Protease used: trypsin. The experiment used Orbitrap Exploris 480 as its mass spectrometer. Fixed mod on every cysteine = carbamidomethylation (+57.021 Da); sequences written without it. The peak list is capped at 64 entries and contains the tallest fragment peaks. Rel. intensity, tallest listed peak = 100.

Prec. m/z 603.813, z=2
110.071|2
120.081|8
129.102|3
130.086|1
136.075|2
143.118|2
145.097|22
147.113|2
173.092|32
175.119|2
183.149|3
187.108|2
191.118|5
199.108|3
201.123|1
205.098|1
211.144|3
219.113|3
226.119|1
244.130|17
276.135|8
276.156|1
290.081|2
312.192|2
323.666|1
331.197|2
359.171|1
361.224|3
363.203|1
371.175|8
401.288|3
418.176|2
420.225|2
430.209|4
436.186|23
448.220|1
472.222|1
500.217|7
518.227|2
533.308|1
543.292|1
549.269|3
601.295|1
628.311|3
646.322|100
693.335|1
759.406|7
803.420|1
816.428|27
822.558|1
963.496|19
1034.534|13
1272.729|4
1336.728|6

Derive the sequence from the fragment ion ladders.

The neutral mass is 1205.611 Da for the 2+ precursor at m/z 603.813.

From a start of water plus a proton (19.018), the y ions read from the C-terminal end:
y1 147.113: +128.095 = K
y2 276.156: +129.043 = E
y3 436.186: +160.030 = C(+57.02)
y4 549.269: +113.083 = L/I
y5 646.322: +97.053 = P
y6 759.406: +113.084 = L/I
y7 816.428: +57.022 = G
y8 963.496: +147.068 = F
y9 1034.534: +71.038 = A
Intact peptide (MH+) less the final y ion: 172.08 = perhaps A + T (order unknown)

b ions: N-terminus first, starting mass one proton (1.007):
b2 173.092: +172.085 = perhaps A + T (order unknown)
b3 244.130: +71.038 = A
b5 448.220: +204.090 = perhaps F + G (order unknown)

Together the steps give (172.085 Da)AFGLPLCEK, with each open stretch written as its mass. Any L could be I.

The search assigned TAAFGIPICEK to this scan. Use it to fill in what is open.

172.085 Da is TA, whose residues add up to 172.085.
Its calculated mass is 1205.611 Da, and the precursor gives 1205.611.

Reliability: 0.99
Marked peaks: immonium F at 120.081, y1-H2O+ at 129.102, y1-NH3+ at 130.086, a2+ at 145.097, y1+ at 147.113, b2+ at 173.092, IP-CO internal at 183.149, AF-CO internal at 191.118, FG internal at 205.098, IP internal at 211.144, AF internal at 219.113, b3-H2O+ at 226.119, b3+ at 244.130, AFG internal at 276.135, y2+ at 276.156, CE internal at 290.081, y5++ at 323.666, PIC internal at 371.175, y3-H2O+ at 418.176, a5+ at 420.225, b5-H2O+ at 430.209, y3+ at 436.186, b5+ at 448.220, PICE internal at 500.217, b6-H2O+ at 543.292, y4+ at 549.269, y5-H2O+ at 628.311, y5+ at 646.322, y6+ at 759.406, y7+ at 816.428, y8+ at 963.496, y9+ at 1034.534